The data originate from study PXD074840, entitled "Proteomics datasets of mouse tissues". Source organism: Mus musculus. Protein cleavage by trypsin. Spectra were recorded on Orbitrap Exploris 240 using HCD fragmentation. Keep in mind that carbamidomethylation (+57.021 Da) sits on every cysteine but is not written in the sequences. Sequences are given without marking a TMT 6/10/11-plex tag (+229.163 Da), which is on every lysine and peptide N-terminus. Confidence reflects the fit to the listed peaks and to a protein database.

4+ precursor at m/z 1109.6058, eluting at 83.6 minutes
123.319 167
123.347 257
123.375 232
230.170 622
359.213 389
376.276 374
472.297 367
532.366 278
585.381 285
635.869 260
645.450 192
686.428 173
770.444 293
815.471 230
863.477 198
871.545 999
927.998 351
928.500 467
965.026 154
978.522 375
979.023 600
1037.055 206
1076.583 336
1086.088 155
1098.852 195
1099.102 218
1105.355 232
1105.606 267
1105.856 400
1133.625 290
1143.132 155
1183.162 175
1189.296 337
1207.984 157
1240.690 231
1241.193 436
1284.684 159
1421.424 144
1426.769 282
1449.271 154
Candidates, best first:
#1 ELLTEFGYKGEETPVIVGSALCALEQRDPELGVK	near certain, 99%
Theoretical neutral mass: 4434.3965 Da | Precursor error: -0.5 ppm | Source protein: Elongation factor Tu, mitochondrial (Tufm, Q8BFR5) | Neutral mass: 4434.394 Da
Ions assigned: 230.17 [intact tag] | 359.21 [b1] | 376.28 [y1] | 472.30 [b2] | 532.37 [y3] | 585.38 [b3] | 635.87 [y9^2] | 645.45 [y4] | 686.43 [b4] | 770.44 [b9^2] | 815.47 [b5] | 863.48 [b11^2] | 871.55 [y6] | 928.00 [b12^2] | 928.50 [b12^2+i] | 978.52 [b13^2] | 979.02 [b13^2+i] | 1076.58 [b15^2] | 1086.09 [y18^2] | 1105.36 [prec-NH3^4] | 1105.61 [prec-NH3^4+i] | 1105.86 [prec-NH3^4+2i] | 1133.63 [y19-H2O^2] | 1183.16 [y20-H2O^2] | 1240.69 [y21^2] | 1241.19 [y21^2+i] | 1426.77 [b22^2]